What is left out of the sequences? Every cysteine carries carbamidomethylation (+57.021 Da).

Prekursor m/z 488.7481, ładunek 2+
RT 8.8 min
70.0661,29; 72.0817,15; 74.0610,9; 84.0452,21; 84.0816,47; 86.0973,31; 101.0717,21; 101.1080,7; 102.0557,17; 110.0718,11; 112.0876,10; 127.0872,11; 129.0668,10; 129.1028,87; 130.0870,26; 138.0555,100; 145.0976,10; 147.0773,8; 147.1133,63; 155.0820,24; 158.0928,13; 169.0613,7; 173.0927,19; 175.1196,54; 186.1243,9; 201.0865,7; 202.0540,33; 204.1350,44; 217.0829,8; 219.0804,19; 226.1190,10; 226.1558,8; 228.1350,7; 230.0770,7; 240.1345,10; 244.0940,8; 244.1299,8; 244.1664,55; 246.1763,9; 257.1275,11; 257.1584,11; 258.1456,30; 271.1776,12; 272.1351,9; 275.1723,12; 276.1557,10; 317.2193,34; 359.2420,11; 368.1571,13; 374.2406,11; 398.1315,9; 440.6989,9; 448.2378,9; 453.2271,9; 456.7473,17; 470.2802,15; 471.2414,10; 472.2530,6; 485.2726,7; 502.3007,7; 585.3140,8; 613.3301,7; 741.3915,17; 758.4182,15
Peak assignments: y1 (147.1133); y2 (275.1723); y3 (374.2406); y4 (502.3007); y6 (758.4182); y7^2 (453.2271); b2 (219.0804); y1-H2O (129.1028); y1-NH3 (130.0870); y2-NH3 (258.1456); y4-NH3 (485.2726); y5-NH3 (613.3301); y6-NH3 (741.3915); b2-CH4SO (155.0820); precursor-CH4SO^2 (456.7473); immonium V (72.0817); immonium Q-NH3 (84.0452); immonium K-NH3 (84.0816); immonium Q (101.0717); immonium K (101.1080)
Best hit: AM(ox)QQQVQK
P(correct): 99%
Molecular formula: C39H69N13O14S
Theoretical neutral mass: 975.4808 Da
Error: +0.9 ppm
Taxon: Homo sapiens
Stretches of unproven order: none

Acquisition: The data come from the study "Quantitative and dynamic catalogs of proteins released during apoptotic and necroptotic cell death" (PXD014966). Source species: Homo sapiens. Sample conditions: time: 1 h; method: label-free. Protease for the digest: trypsin. Spectra were acquired by HCD fragmentation.